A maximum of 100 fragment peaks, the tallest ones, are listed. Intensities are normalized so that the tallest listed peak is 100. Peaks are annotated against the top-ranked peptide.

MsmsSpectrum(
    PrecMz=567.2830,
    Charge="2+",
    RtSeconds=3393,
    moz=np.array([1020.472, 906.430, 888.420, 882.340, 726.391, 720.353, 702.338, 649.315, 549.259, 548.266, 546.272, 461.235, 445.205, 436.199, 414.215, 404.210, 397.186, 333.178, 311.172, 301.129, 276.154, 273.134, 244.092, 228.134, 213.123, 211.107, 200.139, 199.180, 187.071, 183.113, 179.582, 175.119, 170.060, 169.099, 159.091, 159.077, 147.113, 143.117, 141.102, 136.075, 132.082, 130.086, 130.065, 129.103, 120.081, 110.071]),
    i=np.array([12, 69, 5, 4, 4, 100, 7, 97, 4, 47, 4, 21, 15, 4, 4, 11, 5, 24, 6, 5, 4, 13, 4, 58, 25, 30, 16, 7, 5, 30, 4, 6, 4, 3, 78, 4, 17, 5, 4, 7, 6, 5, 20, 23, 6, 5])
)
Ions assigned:
720.353: y8
649.315: y7
159.091: imm(W)
906.430: y9
228.134: b2
548.266: y6
211.107: b2-NH3
333.178: y3
129.103: y1-H2O
461.235: y5
147.113: y1
200.139: a2
445.205: y9-NH3²⁺
273.134: internal-NW-CO
1020.472: y10
404.210: y4
702.338: y8-H2O
130.086: y1-NH3
187.071: internal-GE
888.420: y9-H2O
301.129: internal-NW
397.186: b3-NH3
159.077: internal-GE-CO
414.215: b3
276.154: y2
Match: LNWATSGAGEK 99%
Modifications: none; Elemental formula: C49H76N14O17; Error: +0.1 ppm; Bond coverage: 10 of 10; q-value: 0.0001; Order not shown by the fragments: none

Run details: Proteolytic enzyme: trypsin. Instrument used: Q Exactive.